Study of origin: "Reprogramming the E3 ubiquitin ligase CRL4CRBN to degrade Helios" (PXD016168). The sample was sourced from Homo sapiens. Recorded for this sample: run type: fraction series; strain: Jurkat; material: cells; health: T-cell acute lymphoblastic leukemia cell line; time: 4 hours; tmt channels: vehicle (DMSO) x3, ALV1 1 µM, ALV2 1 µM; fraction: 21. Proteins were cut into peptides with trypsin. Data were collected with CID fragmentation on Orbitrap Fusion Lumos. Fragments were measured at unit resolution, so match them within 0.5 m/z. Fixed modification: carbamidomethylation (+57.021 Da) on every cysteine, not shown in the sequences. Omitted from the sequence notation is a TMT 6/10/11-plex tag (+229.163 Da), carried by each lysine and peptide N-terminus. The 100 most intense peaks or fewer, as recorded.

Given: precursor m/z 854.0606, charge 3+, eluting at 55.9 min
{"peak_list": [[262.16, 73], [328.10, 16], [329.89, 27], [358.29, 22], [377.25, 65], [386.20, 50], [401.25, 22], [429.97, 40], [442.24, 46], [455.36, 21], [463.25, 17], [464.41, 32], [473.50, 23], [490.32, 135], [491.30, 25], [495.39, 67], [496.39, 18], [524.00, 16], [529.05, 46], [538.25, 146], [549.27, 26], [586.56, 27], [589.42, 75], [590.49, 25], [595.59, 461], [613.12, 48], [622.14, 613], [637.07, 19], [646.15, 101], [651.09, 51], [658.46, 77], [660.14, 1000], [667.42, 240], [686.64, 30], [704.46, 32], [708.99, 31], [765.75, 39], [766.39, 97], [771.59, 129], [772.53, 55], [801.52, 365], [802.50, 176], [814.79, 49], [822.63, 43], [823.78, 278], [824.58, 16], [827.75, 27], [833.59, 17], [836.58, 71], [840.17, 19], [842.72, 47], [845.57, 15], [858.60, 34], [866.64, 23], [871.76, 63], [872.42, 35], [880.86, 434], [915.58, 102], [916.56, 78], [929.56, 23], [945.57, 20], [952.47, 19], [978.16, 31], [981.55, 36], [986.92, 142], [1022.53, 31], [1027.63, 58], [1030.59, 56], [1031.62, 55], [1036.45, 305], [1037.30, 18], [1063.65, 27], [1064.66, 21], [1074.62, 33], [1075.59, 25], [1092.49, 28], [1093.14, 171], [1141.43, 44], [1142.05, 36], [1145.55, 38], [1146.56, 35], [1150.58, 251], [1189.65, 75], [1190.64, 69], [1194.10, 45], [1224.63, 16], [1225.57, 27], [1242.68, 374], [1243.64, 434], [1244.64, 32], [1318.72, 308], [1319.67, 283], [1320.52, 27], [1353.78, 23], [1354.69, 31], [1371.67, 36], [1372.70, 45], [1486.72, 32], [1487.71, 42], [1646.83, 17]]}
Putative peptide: QHYLSSEDEPDDNPDVLDSR
Estimated confidence: high, 99%
Monoisotopic mass: 2559.1564 Da
Precursor mass error: +1.4 ppm
Explained intensity: 67%
Cleavages seen: 18 of 19
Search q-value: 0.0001
Protein match: Biorientation of chromosomes in cell division protein 1-like 1 (BOD1L1, Q8NFC6)
Neutral mass: 2559.160 Da
Residues whose order the peaks leave open: S19-R20
Ion assignments:
y2+: 262.16
y3+: 377.25
y4+: 490.32
y5+: 589.42
y6+: 704.46
y7+: 801.52
y8+: 915.58
y9+: 1030.59
y10+: 1145.55
y11+: 1242.68
y11++: 622.14
y12+: 1371.67
y13+: 1486.72
b1+: 358.29
b2+: 495.39
b3+: 658.46
b3++: 329.89
b4+: 771.59
b5+: 858.60
b5++: 429.97
b6+: 945.57
b7+: 1074.62
b7++: 538.25
b8+: 1189.65
b8++: 595.59
b9+: 1318.72
b9++: 660.14
b12++: 823.78
b13++: 880.86
b15++: 986.92
b16++: 1036.45
y12-NH3+: 1354.69
y4+ iso1: 491.30
b2+ iso1: 496.39
y5+ iso1: 590.49
b4+ iso1: 772.53
y7+ iso1: 802.50
b7+ iso1: 1075.59
b8+ iso1: 1190.64
b9+ iso1: 1319.67